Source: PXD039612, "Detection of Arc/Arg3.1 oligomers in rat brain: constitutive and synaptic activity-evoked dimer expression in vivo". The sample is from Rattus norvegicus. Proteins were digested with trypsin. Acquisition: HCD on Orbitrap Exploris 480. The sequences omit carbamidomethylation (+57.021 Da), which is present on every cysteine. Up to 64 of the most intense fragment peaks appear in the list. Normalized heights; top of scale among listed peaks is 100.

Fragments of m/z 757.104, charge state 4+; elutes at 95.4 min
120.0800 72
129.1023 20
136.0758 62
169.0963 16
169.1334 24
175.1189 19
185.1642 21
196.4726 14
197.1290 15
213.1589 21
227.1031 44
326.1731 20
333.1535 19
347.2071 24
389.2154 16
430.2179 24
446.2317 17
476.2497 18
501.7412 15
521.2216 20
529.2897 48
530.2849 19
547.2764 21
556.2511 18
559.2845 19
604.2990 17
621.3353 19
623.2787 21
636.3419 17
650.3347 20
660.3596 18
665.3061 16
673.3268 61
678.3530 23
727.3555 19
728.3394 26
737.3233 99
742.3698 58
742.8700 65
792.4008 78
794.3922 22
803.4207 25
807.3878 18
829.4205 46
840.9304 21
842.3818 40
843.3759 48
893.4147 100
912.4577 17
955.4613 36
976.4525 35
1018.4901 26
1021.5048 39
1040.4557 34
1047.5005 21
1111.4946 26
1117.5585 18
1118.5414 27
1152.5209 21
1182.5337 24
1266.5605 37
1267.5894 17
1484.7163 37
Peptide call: SKDVVDYSEENFAIVFAAM[+15.9949]GVNM[+15.9949]ETAR (0.99)
Modified residues: oxidation on M19 and oxidation on M23
Intensity explained: 41%
Cleavages seen: 13 of 26
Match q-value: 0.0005
Protein: V-type proton ATPase subunit B, brain isoform (Atp6v1b2, P62815)
Location: 216-242
Protein's organism: Rattus norvegicus
Precursor neutral mass: 3024.387 Da
Residues whose order the peaks leave open: S1-Y7, S8-E10, F12-V15, G20-V21, T25-A26
Assignments: 175.1189 y1, 347.2071 y3, 476.2497 y4, 623.2787 y5, 737.3233 y6, 893.4147 y8, 1040.4557 y9, 1111.4946 y10, 556.2511 y10++, 1182.5337 y11, 665.3061 y12++, 807.3878 b7, 1152.5209 b10, 1266.5605 b11, 559.2845 y5-CH4SO, 673.3268 y6-CH4SO, 829.4205 y8-CH4SO, 976.4525 y9-CH4SO, 1047.5005 y10-CH4SO, 120.0800 imm. F, 136.0758 imm. Y